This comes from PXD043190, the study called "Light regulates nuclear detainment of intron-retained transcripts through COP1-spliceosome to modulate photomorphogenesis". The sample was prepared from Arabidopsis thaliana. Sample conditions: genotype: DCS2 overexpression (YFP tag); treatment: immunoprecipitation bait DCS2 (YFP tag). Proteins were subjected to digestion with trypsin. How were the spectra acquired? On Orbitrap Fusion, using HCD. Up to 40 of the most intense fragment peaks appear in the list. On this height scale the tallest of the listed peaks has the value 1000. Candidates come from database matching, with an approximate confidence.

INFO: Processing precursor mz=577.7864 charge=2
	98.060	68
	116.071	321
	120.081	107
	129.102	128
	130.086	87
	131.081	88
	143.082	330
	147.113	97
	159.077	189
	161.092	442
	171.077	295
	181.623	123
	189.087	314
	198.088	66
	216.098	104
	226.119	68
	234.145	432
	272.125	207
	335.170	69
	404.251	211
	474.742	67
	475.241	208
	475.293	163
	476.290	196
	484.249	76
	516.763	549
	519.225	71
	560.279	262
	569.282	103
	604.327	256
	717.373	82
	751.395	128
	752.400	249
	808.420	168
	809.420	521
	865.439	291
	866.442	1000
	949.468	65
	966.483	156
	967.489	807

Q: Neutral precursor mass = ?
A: Computed: 1153.558 Da. Method: (m/z − 1.00728) × 2.

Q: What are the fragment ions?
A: 147.113 (y1), 234.145 (y2), 404.251 (y4), 475.293 (y5), 604.327 (y6), 751.395 (y7), 808.420 (y8), 865.439 (y9), 966.483 (y10), 189.087 (b2), 129.102 (y1-H2O), 130.086 (y1-NH3), 949.468 (y10-NH3), 474.742 (y10-H2O++), 475.241 (y10-NH3++), 171.077 (b2-H2O), 272.125 (b3-H2O), 161.092 (a2), 569.282 (p-NH3++), 131.081 (int(TG-CO)), 159.077 (int(TG)), 198.088 (int(TGG-H2O)), 216.098 (int(TGG)), 120.081 (imm F)

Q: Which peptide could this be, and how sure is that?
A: STTGGFEAGISK
How sure: 0.99

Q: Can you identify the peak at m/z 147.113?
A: For m/z 147.113, the assignment is y1: the last residue (K), charge 1+.

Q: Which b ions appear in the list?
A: b2.